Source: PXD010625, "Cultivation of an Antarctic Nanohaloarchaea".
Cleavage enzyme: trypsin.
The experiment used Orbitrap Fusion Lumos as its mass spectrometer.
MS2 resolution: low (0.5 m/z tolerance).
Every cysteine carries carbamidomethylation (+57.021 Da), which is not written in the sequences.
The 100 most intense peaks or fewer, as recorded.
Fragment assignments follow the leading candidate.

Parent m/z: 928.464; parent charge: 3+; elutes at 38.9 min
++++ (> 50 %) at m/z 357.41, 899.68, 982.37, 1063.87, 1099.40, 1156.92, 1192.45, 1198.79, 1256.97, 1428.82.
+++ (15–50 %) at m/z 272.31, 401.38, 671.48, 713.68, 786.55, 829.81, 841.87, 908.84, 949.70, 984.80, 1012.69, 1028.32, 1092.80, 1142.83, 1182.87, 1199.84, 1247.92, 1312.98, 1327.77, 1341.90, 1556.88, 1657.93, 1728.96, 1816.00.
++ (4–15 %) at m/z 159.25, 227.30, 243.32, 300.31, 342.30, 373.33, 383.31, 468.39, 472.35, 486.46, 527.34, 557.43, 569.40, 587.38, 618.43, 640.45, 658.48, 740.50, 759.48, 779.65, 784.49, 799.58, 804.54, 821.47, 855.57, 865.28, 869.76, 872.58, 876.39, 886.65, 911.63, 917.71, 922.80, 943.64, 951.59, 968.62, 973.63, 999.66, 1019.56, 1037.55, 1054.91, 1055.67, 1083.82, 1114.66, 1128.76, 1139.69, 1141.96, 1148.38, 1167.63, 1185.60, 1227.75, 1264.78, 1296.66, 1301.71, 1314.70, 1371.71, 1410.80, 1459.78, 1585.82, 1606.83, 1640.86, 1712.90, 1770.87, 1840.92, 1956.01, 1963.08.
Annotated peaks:
| m/z | ion |
|---|---|
| 1192.45 | y21(2+) |
| 1256.97 | y22(2+) |
| 899.68 | y8 |
| 1428.82 | y12 |
| 1156.92 | y20(2+) |
| 1198.79 | y10 |
| 357.41 | y3 |
| 1063.87 | y18(2+) |
| 982.37 | y17(2+) |
| 1099.40 | y19(2+) |
| 1012.69 | y9 |
| 786.55 | y7 |
| 1327.77 | y11 |
| 671.48 | y6 |
| 1657.93 | y14 |
| 908.84 | y16(2+) |
| 1556.88 | y13 |
| 1816.00 | y16 |
| 1247.92 | y22-H2O(2+) |
| 272.31 | b3 |
| 1728.96 | y15 |
| 1199.84 | y10+i |
| 401.38 | b4 |
| 1341.90 | y24(2+) |
| 829.81 | y14(2+) |
| 1585.82 | b15 |
| 658.48 | b7 |
| 1963.08 | y17 |
| 821.47 | b8 |
| 1055.67 | b10 |
| 486.46 | y4 |
| 1410.80 | y12-H2O |
| 1227.75 | b12 |
| 640.45 | b7-H2O |
| 865.28 | y15(2+) |
| 569.40 | b6-H2O |
| 468.39 | y4-H2O |
| 557.43 | y5 |
| 587.38 | b6 |
| 922.80 | p-H2O(3+) |
| 968.62 | b9 |
| 243.32 | y2-NH3 |
| 472.35 | b5 |
| 784.49 | b15-H2O(2+) |
| 383.31 | b4-H2O |
| 1037.55 | b10-H2O |
| 951.59 | b9-NH3 |
| 373.33 | a4 |
| 886.65 | b16(2+) |
| 999.66 | b18(2+) |
Interpretation: TGLEADAYFSATKTEWILDNAEPLK
Match probability: 99%
Chemical formula: C126H191N29O42
Theoretical neutral mass: 2782.3701 Da
Bond coverage: 21 of 24
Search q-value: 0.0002
Precursor neutral mass: 2782.370 Da